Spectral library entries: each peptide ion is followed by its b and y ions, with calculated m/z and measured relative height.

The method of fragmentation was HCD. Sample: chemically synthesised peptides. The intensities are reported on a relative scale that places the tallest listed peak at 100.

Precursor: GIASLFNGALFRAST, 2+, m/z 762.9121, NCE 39
mz: 120.066; i: 4; ann: y1
mz: 171.113; i: 100; ann: b2
mz: 207.098; i: 3; ann: y2
mz: 242.150; i: 43; ann: b3
mz: 329.182; i: 27; ann: b4
mz: 434.236; i: 21; ann: y4
mz: 442.266; i: 2; ann: b5
mz: 581.304; i: 28; ann: y5
mz: 642.341; i: 3; ann: y12(2+)
mz: 694.388; i: 27; ann: y6
mz: 765.425; i: 15; ann: y7
mz: 822.447; i: 62; ann: y8
mz: 936.490; i: 64; ann: y9
mz: 1083.558; i: 70; ann: y10
mz: 1196.642; i: 14; ann: y11
mz: 1283.674; i: 16; ann: y12
mz: 1354.711; i: 11; ann: y13

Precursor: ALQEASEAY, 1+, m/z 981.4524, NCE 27
mz: 182.081; i: 6; ann: y1
mz: 185.128; i: 18; ann: b2
mz: 253.118; i: 17; ann: y2
mz: 313.187; i: 61; ann: b3
mz: 382.161; i: 12; ann: y3
mz: 442.230; i: 100; ann: b4
mz: 513.267; i: 85; ann: b5
mz: 600.299; i: 40; ann: b6
mz: 669.273; i: 16; ann: y6
mz: 729.341; i: 38; ann: b7
mz: 800.378; i: 36; ann: b8

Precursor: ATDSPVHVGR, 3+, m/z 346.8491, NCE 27
mz: 173.092; i: 18; ann: b2
mz: 175.119; i: 4; ann: y1
mz: 232.140; i: 19; ann: y2
mz: 234.638; i: 34; ann: y4(2+)
mz: 284.172; i: 10; ann: y5(2+)
mz: 331.209; i: 30; ann: y3
mz: 332.698; i: 100; ann: y6(2+)
mz: 376.214; i: 67; ann: y7(2+)
mz: 433.728; i: 30; ann: y8(2+)
mz: 468.268; i: 85; ann: y4
mz: 484.251; i: 19; ann: y9(2+)
mz: 567.336; i: 30; ann: y5
mz: 664.389; i: 58; ann: y6
mz: 751.421; i: 13; ann: y7
mz: 866.448; i: 2; ann: y8

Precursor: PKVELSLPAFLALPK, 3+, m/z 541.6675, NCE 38
mz: 147.113; i: 10; ann: y1
mz: 226.155; i: 38; ann: b2
mz: 244.166; i: 100; ann: y2
mz: 325.223; i: 10; ann: b3
mz: 327.695; i: 2; ann: b6(2+)
mz: 357.250; i: 15; ann: y3
mz: 384.237; i: 2; ann: b7(2+)
mz: 428.287; i: 19; ann: y4
mz: 428.768; i: 38; ann: y8(2+)
mz: 454.266; i: 9; ann: b4
mz: 468.282; i: 1; ann: b9(2+)
mz: 541.371; i: 15; ann: y5
mz: 567.350; i: 10; ann: b5
mz: 654.382; i: 35; ann: b6
mz: 688.439; i: 36; ann: y6
mz: 759.476; i: 32; ann: y7
mz: 767.466; i: 19; ann: b7
mz: 856.529; i: 30; ann: y8
mz: 935.556; i: 3; ann: b9
mz: 1082.625; i: 2; ann: b10

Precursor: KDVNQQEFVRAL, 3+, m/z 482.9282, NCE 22
mz: 132.102; i: 2; ann: y1
mz: 203.139; i: 5; ann: y2
mz: 229.124; i: 2; ann: b4(2+)
mz: 293.153; i: 26; ann: b5(2+)
mz: 303.192; i: 17; ann: y5(2+)
mz: 343.198; i: 21; ann: b3
mz: 357.182; i: 18; ann: b6(2+)
mz: 359.240; i: 26; ann: y3
mz: 421.704; i: 26; ann: b7(2+)
mz: 431.743; i: 6; ann: y7(2+)
mz: 457.241; i: 13; ann: b4
mz: 458.309; i: 50; ann: y4
mz: 552.793; i: 3; ann: y9(2+)
mz: 585.299; i: 21; ann: b5
mz: 602.328; i: 15; ann: y10(2+)
mz: 605.377; i: 100; ann: y5
mz: 622.823; i: 4; ann: b10(2+)
mz: 658.341; i: 5; ann: b11(2+)
mz: 713.358; i: 19; ann: b6
mz: 734.420; i: 56; ann: y6
mz: 842.400; i: 17; ann: b7
mz: 862.478; i: 5; ann: y7
mz: 989.469; i: 3; ann: b8

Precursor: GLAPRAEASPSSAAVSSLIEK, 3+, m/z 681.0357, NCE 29
mz: 147.113; i: 14; ann: y1
mz: 171.113; i: 6; ann: b2
mz: 242.150; i: 3; ann: b3
mz: 276.155; i: 14; ann: y2
mz: 388.232; i: 4; ann: y7(2+)
mz: 389.239; i: 11; ann: y3
mz: 427.230; i: 8; ann: b9(2+)
mz: 475.756; i: 12; ann: b10(2+)
mz: 502.324; i: 7; ann: y4
mz: 519.272; i: 10; ann: b11(2+)
mz: 562.788; i: 12; ann: b12(2+)
mz: 594.827; i: 25; ann: y12(2+)
mz: 598.307; i: 26; ann: b13(2+)
mz: 633.826; i: 22; ann: b14(2+)
mz: 676.388; i: 97; ann: y6
mz: 683.360; i: 5; ann: b15(2+)
mz: 775.456; i: 82; ann: y7
mz: 846.493; i: 82; ann: y8
mz: 853.453; i: 100; ann: b9
mz: 883.476; i: 4; ann: b19(2+)
mz: 917.530; i: 25; ann: y9
mz: 1004.562; i: 17; ann: y10
mz: 1037.537; i: 18; ann: b11
mz: 1091.594; i: 14; ann: y11
mz: 1124.569; i: 10; ann: b12
mz: 1188.647; i: 5; ann: y12
mz: 1195.607; i: 9; ann: b13
mz: 1266.644; i: 9; ann: b14

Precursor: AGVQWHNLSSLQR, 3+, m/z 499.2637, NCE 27
mz: 129.066; i: 12; ann: b2
mz: 175.119; i: 7; ann: y1
mz: 228.134; i: 27; ann: b3
mz: 295.666; i: 2; ann: y5(2+)
mz: 303.178; i: 7; ann: y2
mz: 340.169; i: 2; ann: b6(2+)
mz: 356.193; i: 6; ann: b4
mz: 397.191; i: 4; ann: b7(2+)
mz: 416.262; i: 10; ann: y3
mz: 453.733; i: 5; ann: b8(2+)
mz: 477.759; i: 44; ann: y8(2+)
mz: 497.249; i: 4; ann: b9(2+)
mz: 503.294; i: 43; ann: y4
mz: 570.799; i: 74; ann: y9(2+)
mz: 590.326; i: 65; ann: y5
mz: 634.828; i: 59; ann: y10(2+)
mz: 679.331; i: 6; ann: b6
mz: 684.363; i: 44; ann: y11(2+)
mz: 703.410; i: 16; ann: y6
mz: 712.873; i: 100; ann: y12(2+)
mz: 793.374; i: 6; ann: b7
mz: 817.453; i: 38; ann: y7
mz: 954.512; i: 16; ann: y8
mz: 1140.591; i: 4; ann: y9

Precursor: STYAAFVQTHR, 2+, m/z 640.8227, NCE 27
mz: 175.119; i: 12; ann: y1
mz: 189.087; i: 16; ann: b2
mz: 312.178; i: 11; ann: y2
mz: 352.150; i: 30; ann: b3
mz: 394.214; i: 6; ann: y6(2+)
mz: 413.226; i: 19; ann: y3
mz: 423.187; i: 33; ann: b4
mz: 429.733; i: 17; ann: y7(2+)
mz: 465.251; i: 22; ann: y8(2+)
mz: 494.225; i: 18; ann: b5
mz: 541.284; i: 46; ann: y4
mz: 546.783; i: 70; ann: y9(2+)
mz: 597.307; i: 10; ann: y10(2+)
mz: 640.353; i: 77; ann: y5
mz: 740.361; i: 4; ann: b7
mz: 787.421; i: 100; ann: y6
mz: 858.458; i: 98; ann: y7
mz: 929.495; i: 62; ann: y8
mz: 1092.558; i: 24; ann: y9
mz: 1106.526; i: 2; ann: b10

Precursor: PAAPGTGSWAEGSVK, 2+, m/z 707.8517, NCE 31
mz: 147.113; i: 5; ann: y1
mz: 169.097; i: 76; ann: b2
mz: 240.134; i: 69; ann: b3
mz: 246.181; i: 3; ann: y2
mz: 337.187; i: 1; ann: b4
mz: 390.235; i: 8; ann: y4
mz: 394.208; i: 1; ann: b5
mz: 519.277; i: 7; ann: y5
mz: 588.288; i: 72; ann: y12(2+)
mz: 590.314; i: 9; ann: y6
mz: 623.807; i: 34; ann: y13(2+)
mz: 776.394; i: 7; ann: y7
mz: 825.389; i: 1; ann: b9
mz: 863.426; i: 6; ann: y8
mz: 920.447; i: 17; ann: y9
mz: 1021.495; i: 10; ann: y10
mz: 1078.516; i: 23; ann: y11
mz: 1175.569; i: 100; ann: y12
mz: 1246.606; i: 14; ann: y13
mz: 1317.643; i: 7; ann: y14

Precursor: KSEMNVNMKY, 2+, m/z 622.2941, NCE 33
mz: 182.081; i: 22; ann: y1
mz: 216.134; i: 17; ann: b2
mz: 310.176; i: 100; ann: y2
mz: 345.168; i: 17; ann: b6(2+)
mz: 441.217; i: 28; ann: y3
mz: 476.217; i: 22; ann: b4
mz: 514.731; i: 6; ann: y8(2+)
mz: 555.260; i: 33; ann: y4
mz: 590.260; i: 39; ann: b5
mz: 654.328; i: 11; ann: y5
mz: 689.329; i: 67; ann: b6
mz: 803.372; i: 83; ann: b7
mz: 899.411; i: 28; ann: y7
mz: 934.412; i: 72; ann: b8
mz: 1028.454; i: 17; ann: y8
mz: 1062.507; i: 6; ann: b9
mz: 1115.486; i: 44; ann: y9